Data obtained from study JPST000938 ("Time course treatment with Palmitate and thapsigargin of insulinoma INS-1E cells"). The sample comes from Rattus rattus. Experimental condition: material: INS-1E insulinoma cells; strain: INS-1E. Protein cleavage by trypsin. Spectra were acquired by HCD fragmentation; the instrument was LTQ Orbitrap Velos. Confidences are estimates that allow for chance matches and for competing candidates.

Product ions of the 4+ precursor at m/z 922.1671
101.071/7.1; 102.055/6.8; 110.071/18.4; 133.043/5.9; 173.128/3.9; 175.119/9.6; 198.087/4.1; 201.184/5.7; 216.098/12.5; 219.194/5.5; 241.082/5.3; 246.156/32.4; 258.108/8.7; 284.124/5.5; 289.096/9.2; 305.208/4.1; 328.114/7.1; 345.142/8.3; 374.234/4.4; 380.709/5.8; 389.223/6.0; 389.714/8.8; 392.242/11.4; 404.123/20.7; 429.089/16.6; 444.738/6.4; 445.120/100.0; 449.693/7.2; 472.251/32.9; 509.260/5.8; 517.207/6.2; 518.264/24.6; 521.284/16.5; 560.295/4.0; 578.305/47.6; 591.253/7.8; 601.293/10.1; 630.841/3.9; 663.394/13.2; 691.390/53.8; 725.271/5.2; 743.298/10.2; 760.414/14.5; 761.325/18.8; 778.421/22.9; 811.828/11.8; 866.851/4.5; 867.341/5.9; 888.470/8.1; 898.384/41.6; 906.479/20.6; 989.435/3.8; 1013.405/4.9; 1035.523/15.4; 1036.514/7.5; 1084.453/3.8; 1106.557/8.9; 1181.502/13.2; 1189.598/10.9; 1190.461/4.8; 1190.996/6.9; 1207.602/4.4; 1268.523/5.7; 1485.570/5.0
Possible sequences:
1. (itraq8)-SEGLSQEATVC(cam)QDLLQHGC(cam)SPADHC(cam)EPEAR | 0.99
Modified residues: an iTRAQ 8-plex tag on the N-terminus, carbamidomethylation on C11, carbamidomethylation on C19 and carbamidomethylation on C25
Molecular formula: C142[13C]7H237N46[15N]O56S3
Calculated monoisotopic mass: 3684.6510 Da
Share of listed intensity explained: 72%
Backbone bonds with an ion: 21 of 29
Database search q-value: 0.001
Protein: ubiquitinyl hydrolase 1 (Usp36, A0A0G2K033)
Protein positions: 901-930
Residues whose order the peaks leave open: V10-Q16, G18-C19, P27-E28
Ions assigned:
  691.390 b4
  578.305 b3
  898.384 y7
  472.251 y4
  246.156 y2
  778.421 b5
  404.123 int C(cam)QD
  906.479 b6
  761.325 y6
  110.071 imm H
  521.284 b2
  1035.523 b7
  760.414 b5-H2O
  663.394 a4
  1181.502 y10
  216.098 int SQ
  811.828 y14^2
  392.242 b1
  1189.598 b9-H2O
  743.298 y13^2
  601.293 y5
  175.119 y1
  289.096 int C(cam)Q
  1106.557 b8
  258.108 int QE
  345.142 int SQE
  888.470 b6-H2O
  591.253 y10^2
  1036.514 b7 isotope
  449.693 y7^2
  101.071 imm Q
  102.055 imm E
  517.207 int C(cam)QDL
  867.341 y15-NH3^2
  133.043 imm C(cam)
  1268.523 y11
  284.124 int PAD
  1485.570 y13
  1013.405 y8
  866.851 y15-H2O^2
  1207.602 b9
  198.087 int SQ-H2O
  305.208 tag ion
  560.295 b3-H2O
  1084.453 y9